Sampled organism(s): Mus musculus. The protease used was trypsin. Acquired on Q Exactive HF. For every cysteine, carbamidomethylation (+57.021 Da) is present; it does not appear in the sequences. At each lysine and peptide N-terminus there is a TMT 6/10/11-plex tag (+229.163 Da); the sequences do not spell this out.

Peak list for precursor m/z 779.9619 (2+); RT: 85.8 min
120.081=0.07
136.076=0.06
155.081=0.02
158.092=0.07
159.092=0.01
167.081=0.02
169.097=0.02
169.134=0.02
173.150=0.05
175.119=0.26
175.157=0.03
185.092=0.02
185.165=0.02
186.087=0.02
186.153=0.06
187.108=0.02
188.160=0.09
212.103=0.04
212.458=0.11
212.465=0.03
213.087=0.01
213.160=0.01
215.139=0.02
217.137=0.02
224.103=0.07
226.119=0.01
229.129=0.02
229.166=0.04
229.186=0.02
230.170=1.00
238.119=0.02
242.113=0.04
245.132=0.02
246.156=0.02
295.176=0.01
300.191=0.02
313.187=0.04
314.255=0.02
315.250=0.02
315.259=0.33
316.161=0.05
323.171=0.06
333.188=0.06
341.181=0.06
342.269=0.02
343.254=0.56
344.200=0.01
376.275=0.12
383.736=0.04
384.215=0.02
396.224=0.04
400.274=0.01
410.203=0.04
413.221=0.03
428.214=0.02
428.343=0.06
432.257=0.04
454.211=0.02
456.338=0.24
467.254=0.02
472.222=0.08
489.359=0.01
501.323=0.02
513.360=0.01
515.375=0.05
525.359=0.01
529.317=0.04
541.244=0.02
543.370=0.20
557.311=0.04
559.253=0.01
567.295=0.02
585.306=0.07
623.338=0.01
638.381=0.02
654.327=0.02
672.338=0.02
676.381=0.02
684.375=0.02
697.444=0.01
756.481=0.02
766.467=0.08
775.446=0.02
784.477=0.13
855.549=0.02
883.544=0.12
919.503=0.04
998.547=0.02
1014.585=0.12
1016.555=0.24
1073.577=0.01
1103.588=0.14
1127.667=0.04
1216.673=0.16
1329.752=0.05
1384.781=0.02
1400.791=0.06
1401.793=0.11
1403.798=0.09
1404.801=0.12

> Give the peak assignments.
{"y1 +R": 175.119, "y2 +A": 246.156, "y3 +S": 333.188, "y4 +V": 432.257, "y6 +ML": 676.381, "y7 +V": 775.446, "y9 +GS": 919.503, "y10 +P": 1016.555, "y11 +S": 1103.588, "y12 +L": 1216.673, "b1 +L": 343.254, "b2 +L": 456.338, "b3 +S": 543.370, "b5 +PG": 697.444, "b6 +S": 784.477, "b7 +V": 883.544, "b8 +M": 1014.585, "b9 +L": 1127.667, "y1-NH3": 158.092, "y2-NH3": 229.129, "y3-NH3": 316.161, "y10-H2O": 998.547, "b3-H2O": 525.359, "b6-H2O": 766.467, "a1": 315.259, "a2": 428.343, "a3": 515.375, "a6": 756.481, "a7": 855.549, "internal PG": 155.081, "internal SP-H2O": 167.081, "internal SV-H2O": 169.097, "internal SP": 185.092, "internal LV-CO": 185.165, "internal SV": 187.108, "internal LV": 213.160, "internal ML-CO": 217.137, "internal SPG-H2O": 224.103, "internal SPG": 242.113, "internal ML": 245.132, "internal LVS": 300.191, "internal PGSV": 341.181, "internal VML": 344.200, "internal PGSVM": 472.222, "internal PGSVML": 585.306, "tag ion": 230.170}

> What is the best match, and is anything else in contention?
LLSPGSVMLVSAR
Estimated probability: 99%